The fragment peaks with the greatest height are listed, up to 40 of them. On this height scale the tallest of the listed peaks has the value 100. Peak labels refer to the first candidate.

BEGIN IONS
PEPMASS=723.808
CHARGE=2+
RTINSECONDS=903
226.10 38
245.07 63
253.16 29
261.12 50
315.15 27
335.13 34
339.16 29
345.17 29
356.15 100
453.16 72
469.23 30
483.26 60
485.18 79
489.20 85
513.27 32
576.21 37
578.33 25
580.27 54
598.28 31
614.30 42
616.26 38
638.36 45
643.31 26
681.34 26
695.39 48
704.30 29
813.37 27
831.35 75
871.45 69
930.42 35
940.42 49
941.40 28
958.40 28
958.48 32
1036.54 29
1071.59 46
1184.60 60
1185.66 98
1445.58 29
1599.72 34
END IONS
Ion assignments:
- y2-H2O, 245.07
- internal-PEE, 356.15
- y4, 489.20
- b6, 513.27
- y5, 576.21
- b7-H2O, 598.28
- b7, 616.26
- y8, 831.35
- a11, 930.42
- b11-H2O, 940.42
- b11, 958.40
Peptide candidates: {"GPTSGLCPSASPEED": "fairly high, 90%"}
Share of listed intensity explained: 32%
Cleavages seen: 4 of 14
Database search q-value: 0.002
Taxon: Homo sapiens

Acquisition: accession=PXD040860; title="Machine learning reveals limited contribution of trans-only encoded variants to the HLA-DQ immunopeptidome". Sample: Homo sapiens. The sample: run type: fraction series; strain: IHW09052; material: HLA-homozygous B lymphoblastoid cells; medium: RPMI with 15% fetal bovine serum and sodium pyruvate; extract: HLA-DQ-bound peptides (SPVL3 antibody affinity eluate); fraction: RP-HPLC fraction 18. No protease step here; the peptides were measured undigested. Instrument used: TripleTOF 5600.